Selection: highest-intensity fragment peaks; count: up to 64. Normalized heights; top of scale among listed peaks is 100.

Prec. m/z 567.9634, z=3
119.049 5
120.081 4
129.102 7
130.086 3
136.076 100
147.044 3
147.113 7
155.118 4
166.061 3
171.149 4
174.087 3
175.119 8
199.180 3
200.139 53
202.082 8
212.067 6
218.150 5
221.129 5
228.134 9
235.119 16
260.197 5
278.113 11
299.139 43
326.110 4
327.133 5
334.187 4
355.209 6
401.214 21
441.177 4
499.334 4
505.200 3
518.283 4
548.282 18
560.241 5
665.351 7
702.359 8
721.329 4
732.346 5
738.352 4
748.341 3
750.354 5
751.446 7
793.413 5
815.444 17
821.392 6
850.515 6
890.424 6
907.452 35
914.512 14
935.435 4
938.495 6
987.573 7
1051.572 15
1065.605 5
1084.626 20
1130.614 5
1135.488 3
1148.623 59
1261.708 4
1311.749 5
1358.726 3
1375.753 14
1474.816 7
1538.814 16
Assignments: y1 (147.113), y2 (218.150), y3 (355.209), y6 (702.359), y7 (815.444), y8 (914.512), y9 (1051.572), y10 (1148.623), y11 (1261.708), y12 (1375.753), y13 (1538.814), b2 (327.133), b3 (441.177), y1-H2O (129.102), y1-NH3 (130.086), y2-H2O (200.139), y7-CH4SO (751.446), y8-CH4SO (850.515), y9-CH4SO (987.573), y10-CH4SO (1084.626), y10-H2O (1130.614), y12-CH4SO (1311.749), y12-NH3 (1358.726), y13-CH4SO (1474.816), a2 (299.139), int NL (228.134), int PH (235.119), int YN (278.113), int PHV (334.187), Imm-Y (136.076)
Peptide call: YYNLPHVLSM[+15.9949]IHAK
Probability correct: 0.99
Calculated monoisotopic mass: 1700.8708 Da | Precursor error: -1.5 ppm | Share of listed intensity explained: 68% | From protein: Putative Amino acid transporter, APC family (NCAV_1655, A0A2K5AT36) | Location: 321-334 | Species: Candidatus Nitrosocaldus | Measured neutral mass: 1700.868 Da

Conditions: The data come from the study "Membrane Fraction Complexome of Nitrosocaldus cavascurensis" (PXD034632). Source species: Candidatus Nitrosocaldus cavascurensis. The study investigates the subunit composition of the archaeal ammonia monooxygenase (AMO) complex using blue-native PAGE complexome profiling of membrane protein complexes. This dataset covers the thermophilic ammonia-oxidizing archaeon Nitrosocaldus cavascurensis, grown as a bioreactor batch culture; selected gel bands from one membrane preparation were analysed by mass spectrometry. Recorded for this sample: material: cell membrane fraction; medium: freshwater medium with 1 mM ammonium chloride and 1 mM pyruvate; setting: bioreactor batch culture at 68 °C, pH 7.0; extract: n-dodecyl-beta-D-maltoside solubilized membrane proteins, blue-native PAGE gel bands. Proteins were digested with trypsin. Instrument: Q Exactive HF. Charge deconvolution was applied to those fragments whose charge was readable.